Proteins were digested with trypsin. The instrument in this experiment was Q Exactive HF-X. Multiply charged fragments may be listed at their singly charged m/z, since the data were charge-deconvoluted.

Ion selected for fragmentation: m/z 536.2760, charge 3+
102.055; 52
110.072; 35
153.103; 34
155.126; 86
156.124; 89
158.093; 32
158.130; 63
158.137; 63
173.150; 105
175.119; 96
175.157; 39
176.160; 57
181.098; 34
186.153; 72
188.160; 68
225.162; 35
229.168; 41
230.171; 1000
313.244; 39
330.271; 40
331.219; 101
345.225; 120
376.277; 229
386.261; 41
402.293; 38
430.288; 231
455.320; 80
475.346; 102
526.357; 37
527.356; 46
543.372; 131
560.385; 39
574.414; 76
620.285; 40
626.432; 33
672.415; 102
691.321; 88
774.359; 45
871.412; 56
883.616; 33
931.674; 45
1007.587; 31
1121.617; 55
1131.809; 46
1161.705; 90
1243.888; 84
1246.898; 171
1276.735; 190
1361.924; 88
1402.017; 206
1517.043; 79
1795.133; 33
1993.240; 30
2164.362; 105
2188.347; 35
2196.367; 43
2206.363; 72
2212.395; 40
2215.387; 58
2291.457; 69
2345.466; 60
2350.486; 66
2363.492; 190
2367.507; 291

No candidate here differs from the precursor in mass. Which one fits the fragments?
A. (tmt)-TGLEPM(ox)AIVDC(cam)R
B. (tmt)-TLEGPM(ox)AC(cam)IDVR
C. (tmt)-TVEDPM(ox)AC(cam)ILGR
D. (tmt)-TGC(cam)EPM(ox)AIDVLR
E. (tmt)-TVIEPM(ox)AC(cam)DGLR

Final answer: E, (tmt)-TVIEPM(ox)AC(cam)DGLR.

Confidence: 99%
What each peak is:
ion	m/z
y1 +R	175.119
y3 +GL	345.225
y5 +C(cam)D	620.285
y6 +A	691.321
b1 +(tmt)-T	331.219
b2 +V	430.288
b3 +I	543.372
b4 +E	672.415
y1-NH3	158.093
y7-CH4SO	774.359
y8-CH4SO	871.412
a2	402.293
immonium E	102.055
cleaved tag	230.171